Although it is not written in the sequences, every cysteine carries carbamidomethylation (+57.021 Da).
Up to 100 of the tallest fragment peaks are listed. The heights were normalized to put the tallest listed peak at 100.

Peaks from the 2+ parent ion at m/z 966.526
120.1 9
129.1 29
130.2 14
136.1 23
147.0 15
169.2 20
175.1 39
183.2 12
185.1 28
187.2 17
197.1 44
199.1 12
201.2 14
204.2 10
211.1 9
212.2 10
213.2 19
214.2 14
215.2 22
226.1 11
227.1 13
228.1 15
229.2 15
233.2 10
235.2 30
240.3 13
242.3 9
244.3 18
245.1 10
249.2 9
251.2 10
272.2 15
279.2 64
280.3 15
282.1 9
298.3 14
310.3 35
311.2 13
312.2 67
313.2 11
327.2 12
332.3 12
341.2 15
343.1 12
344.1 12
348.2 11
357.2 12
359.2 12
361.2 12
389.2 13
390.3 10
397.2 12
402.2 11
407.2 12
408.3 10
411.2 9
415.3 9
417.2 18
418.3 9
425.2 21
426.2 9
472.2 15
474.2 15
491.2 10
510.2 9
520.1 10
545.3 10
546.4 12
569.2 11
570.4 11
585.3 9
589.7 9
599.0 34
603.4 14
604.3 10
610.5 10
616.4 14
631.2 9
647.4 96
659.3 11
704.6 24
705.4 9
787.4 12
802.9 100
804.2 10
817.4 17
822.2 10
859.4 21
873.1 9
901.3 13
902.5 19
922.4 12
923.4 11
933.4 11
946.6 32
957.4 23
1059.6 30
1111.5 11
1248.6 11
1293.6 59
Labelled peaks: 175.1 y1, 187.2 a2, 197.1 b2-H2O, 215.2 b2, 310.3 b3-H2O, 343.1 y3-H2O, 361.2 y3, 407.2 b4-H2O, 425.2 b4, 474.2 y4, 585.3 y5-H2O, 599.0 y10++, 603.4 y5, 647.4 y11++, 802.9 y14++, 817.4 y7, 859.4 y15++, 946.6 y8, 957.4 precursor-H2O++, 1059.6 y9, 1293.6 y11
Rank 1: ITLPVDPHLEITEIADR, probability 0.50; alternatively ITIPVDPHLEITEIADR, probability 0.50

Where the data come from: Enzyme: trypsin. Mass spectrometer: Orbitrap Fusion Lumos. Fragment tolerance: 0.5 m/z.